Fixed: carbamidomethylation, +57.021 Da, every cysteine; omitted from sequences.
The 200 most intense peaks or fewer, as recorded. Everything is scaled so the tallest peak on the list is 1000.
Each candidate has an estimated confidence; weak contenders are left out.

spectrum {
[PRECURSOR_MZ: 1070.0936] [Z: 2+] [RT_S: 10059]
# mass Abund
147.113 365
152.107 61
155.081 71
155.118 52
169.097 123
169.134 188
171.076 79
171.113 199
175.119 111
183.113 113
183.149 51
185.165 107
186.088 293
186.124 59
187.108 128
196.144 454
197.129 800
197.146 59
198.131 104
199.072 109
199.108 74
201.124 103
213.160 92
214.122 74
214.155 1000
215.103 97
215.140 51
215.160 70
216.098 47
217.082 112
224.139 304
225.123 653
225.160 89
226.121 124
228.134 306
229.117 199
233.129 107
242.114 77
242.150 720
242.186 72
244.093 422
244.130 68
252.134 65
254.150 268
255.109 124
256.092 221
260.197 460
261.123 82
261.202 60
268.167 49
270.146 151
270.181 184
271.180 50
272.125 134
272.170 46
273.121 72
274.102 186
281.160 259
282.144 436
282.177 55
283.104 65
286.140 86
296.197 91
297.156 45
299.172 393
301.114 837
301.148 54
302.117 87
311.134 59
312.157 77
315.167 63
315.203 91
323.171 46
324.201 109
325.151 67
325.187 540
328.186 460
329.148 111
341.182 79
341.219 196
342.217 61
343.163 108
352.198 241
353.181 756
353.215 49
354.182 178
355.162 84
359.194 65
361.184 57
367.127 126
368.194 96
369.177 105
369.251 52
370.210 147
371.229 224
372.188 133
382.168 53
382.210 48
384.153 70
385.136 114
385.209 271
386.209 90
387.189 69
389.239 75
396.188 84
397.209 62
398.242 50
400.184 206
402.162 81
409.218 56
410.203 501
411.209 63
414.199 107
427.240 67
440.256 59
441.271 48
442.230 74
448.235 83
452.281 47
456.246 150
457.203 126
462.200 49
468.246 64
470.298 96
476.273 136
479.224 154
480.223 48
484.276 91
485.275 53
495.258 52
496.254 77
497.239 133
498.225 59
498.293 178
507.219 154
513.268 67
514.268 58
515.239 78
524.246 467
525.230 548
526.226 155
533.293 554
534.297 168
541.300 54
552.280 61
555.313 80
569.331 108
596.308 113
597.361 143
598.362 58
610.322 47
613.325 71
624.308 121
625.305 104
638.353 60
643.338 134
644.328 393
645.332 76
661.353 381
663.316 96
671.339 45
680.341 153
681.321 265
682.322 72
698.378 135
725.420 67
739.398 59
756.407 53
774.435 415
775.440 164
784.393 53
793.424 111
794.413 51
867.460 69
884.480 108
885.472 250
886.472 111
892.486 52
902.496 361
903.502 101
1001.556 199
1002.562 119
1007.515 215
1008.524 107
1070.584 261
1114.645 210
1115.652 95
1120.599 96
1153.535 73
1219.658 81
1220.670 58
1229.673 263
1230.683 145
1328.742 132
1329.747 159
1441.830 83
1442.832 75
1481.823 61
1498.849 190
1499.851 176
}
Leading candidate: QLGAGDVGLVDLVQLQGSELK (prob. 99%)
Mods: none | Formula: C93H159N25O32 | Calculated mass: 2138.1583 Da | Error: +6.7 ppm | Intensity explained: 64% | Cleavages seen: 17 of 20 | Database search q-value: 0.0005 | Source protein: Phototropin (PHOT, Q8LPD9) | Measured neutral mass: 2138.173 Da | Residues whose order the peaks leave open: Q1-L2, G5-V7
Fragment ions:
y1: 147.113
internal-LG: 171.113
internal-LV-CO: 185.165
internal-QG: 186.088
internal-DV-CO: 187.108
internal-SE-H2O: 199.072
internal-DL-CO: 201.124
internal-LV: 213.160
a2: 214.155
internal-DV: 215.103
a2 iso1: 215.160
internal-SE: 217.082
b2-H2O: 224.139
b2-NH3: 225.123
internal-VQ: 228.134
internal-DL: 229.117
b2: 242.150
y2-H2O: 242.186
internal-AGD: 244.093
internal-QGS-H2O: 255.109
internal-GSE-H2O: 256.092
y2: 260.197
y2 iso1: 261.202
internal-VGL: 270.181
a3: 271.180
internal-GDV: 272.125
internal-QGS: 273.121
internal-GSE: 274.102
b3-H2O: 281.160
b3-NH3: 282.144
b3: 299.172
internal-GAGD: 301.114
internal-GAGD iso1: 302.117
internal-LVD: 328.186
internal-GDVG: 329.148
internal-LVQ: 341.219
internal-AGDV: 343.163
b4-H2O: 352.198
b4-NH3: 353.181
b4-NH3 iso1: 354.182
internal-VGLV: 369.251
b4: 370.210
y3-H2O: 371.229
internal-DVGL: 385.209
internal-DVGL iso1: 386.209
internal-GSEL: 387.189
y3: 389.239
internal-QGSE: 402.162
b5-H2O: 409.218
b5-NH3: 410.203
b5-NH3 iso1: 411.209
internal-LVDL: 441.271
internal-DLVQ: 456.246
y4: 476.273
b6-H2O: 524.246
b6-NH3: 525.230
y5: 533.293
y5 iso1: 534.297
y6-H2O: 643.338
y6-NH3: 644.328
y6-NH3 iso1: 645.332
y6: 661.353
b8-H2O: 680.341
b8-NH3: 681.321
b8-NH3 iso1: 682.322
y7: 774.435
y7 iso1: 775.440
b9-H2O: 793.424
y8-H2O: 884.480
b10-H2O: 892.486
y8: 902.496
y8 iso1: 903.502
y9: 1001.556
y9 iso1: 1002.562
b11-H2O: 1007.515
b11-H2O iso1: 1008.524
y10: 1114.645
y10 iso1: 1115.652
b12-H2O: 1120.599
b13-H2O: 1219.658
b13-H2O iso1: 1220.670
y11: 1229.673
y11 iso1: 1230.683
y12: 1328.742
y12 iso1: 1329.747
y13: 1441.830
y13 iso1: 1442.832
y14-NH3: 1481.823
y14: 1498.849
y14 iso1: 1499.851

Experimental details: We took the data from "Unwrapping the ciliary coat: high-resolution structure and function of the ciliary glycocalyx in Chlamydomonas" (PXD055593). Species: Chlamydomonas reinhardtii. The peptides come from proteins digested with trypsin. Fragmentation was carried out by HCD, with Q Exactive HF as the instrument.